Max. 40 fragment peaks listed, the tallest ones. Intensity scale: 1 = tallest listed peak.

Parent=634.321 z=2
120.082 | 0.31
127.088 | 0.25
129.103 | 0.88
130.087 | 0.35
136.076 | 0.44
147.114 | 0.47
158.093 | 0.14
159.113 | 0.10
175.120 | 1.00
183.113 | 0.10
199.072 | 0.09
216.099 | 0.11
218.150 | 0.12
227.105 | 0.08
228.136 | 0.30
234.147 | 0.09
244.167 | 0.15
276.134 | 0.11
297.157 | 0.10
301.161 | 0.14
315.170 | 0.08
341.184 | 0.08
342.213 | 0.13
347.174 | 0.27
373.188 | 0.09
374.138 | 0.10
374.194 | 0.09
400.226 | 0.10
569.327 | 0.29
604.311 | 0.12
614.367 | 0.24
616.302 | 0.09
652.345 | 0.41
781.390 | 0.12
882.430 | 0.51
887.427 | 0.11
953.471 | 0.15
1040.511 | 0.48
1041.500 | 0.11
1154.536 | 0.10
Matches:
1. INSATESTAFAR	very strong
Share of listed intensity explained: 42%; Cleavages seen: 7 of 11; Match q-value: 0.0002; Order taken from the database: S7-A11
Labelled peaks:
120.082 | 0.31 (imm F)
127.088 | 0.25 (n/a)
129.103 | 0.88 (n/a)
130.087 | 0.35 (n/a)
136.076 | 0.44 (n/a)
147.114 | 0.47 (n/a)
158.093 | 0.14 (y1-NH3)
159.113 | 0.10 (n/a)
175.120 | 1.00 (y1)
183.113 | 0.10 (n/a)
199.072 | 0.09 (n/a)
216.099 | 0.11 (n/a)
218.150 | 0.12 (n/a)
227.105 | 0.08 (n/a)
228.136 | 0.30 (b2)
234.147 | 0.09 (n/a)
244.167 | 0.15 (n/a)
276.134 | 0.11 (n/a)
297.157 | 0.10 (b3-H2O)
301.161 | 0.14 (n/a)
315.170 | 0.08 (b3)
341.184 | 0.08 (n/a)
342.213 | 0.13 (n/a)
347.174 | 0.27 (n/a)
373.188 | 0.09 (n/a)
374.138 | 0.10 (n/a)
374.194 | 0.09 (n/a)
400.226 | 0.10 (n/a)
569.327 | 0.29 (n/a)
604.311 | 0.12 (n/a)
614.367 | 0.24 (n/a)
616.302 | 0.09 (b6)
652.345 | 0.41 (y6)
781.390 | 0.12 (y7)
882.430 | 0.51 (y8)
887.427 | 0.11 (n/a)
953.471 | 0.15 (y9)
1040.511 | 0.48 (y10)
1041.500 | 0.11 (n/a)
1154.536 | 0.10 (y11)

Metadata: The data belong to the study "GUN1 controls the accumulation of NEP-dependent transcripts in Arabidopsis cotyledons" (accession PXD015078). The biological material was derived from Arabidopsis thaliana. Conditions of this sample: strain: Col-0; genotype: wild type; material: seedlings (cotyledons); treatment: lincomycin; time: 6 days after sowing; extract: soluble protein fraction. Digestion: trypsin. Recorded on Q Exactive.